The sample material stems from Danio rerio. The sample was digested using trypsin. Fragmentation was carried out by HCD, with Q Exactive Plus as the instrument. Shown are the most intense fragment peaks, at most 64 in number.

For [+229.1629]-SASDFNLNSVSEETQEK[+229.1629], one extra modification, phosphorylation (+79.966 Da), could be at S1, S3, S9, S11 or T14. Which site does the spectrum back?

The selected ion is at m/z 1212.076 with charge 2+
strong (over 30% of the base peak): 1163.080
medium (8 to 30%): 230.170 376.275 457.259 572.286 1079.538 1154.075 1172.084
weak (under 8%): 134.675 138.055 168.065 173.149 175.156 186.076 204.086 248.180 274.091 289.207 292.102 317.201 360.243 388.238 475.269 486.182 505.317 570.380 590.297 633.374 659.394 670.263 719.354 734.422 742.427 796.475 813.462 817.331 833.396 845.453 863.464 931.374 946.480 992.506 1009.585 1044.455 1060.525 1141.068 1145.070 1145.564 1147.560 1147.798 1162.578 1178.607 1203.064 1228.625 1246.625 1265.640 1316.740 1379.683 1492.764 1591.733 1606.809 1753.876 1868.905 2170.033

When tested against b1 at 317.201 and b2 at 388.238, the placement at S3 holds and the placement at S1 does not. Evidence: b4 at 670.263, y9 at 1265.640 and y10 at 1379.683. Fits S3. Does not fit S9. With the modification on S3 there is a fit to b4 at 670.263, y7 at 1079.538 and y10 at 1379.683; with it on S11 there is not. S3 bears the modification, and the peptide is [+229.1629]-SAS[+79.9663]DFNLNSVSEETQEK[+229.1629].

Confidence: 99%
Identified fragments:
230.170: whole tag
289.207: a1
317.201: b1
360.243: a2
376.275: y1
388.238: b2
457.259: b3-H3PO4
505.317: y2
572.286: b4-H3PO4
633.374: y3
670.263: b4
719.354: b5-H3PO4
734.422: y4
817.331: b5
833.396: b6-H3PO4
845.453: y5-H2O
863.464: y5
931.374: b6
946.480: b7-H3PO4
992.506: y6
1044.455: b7
1060.525: b8-H3PO4
1079.538: y7
1147.560: b9-H3PO4
1163.080: precursor-H3PO4^2+
1178.607: y8
1203.064: precursor-H2O^2+
1246.625: b10-H3PO4
1265.640: y9
1379.683: y10
1492.764: y11
1591.733: b13-H3PO4
1606.809: y12
1753.876: y13
1868.905: y14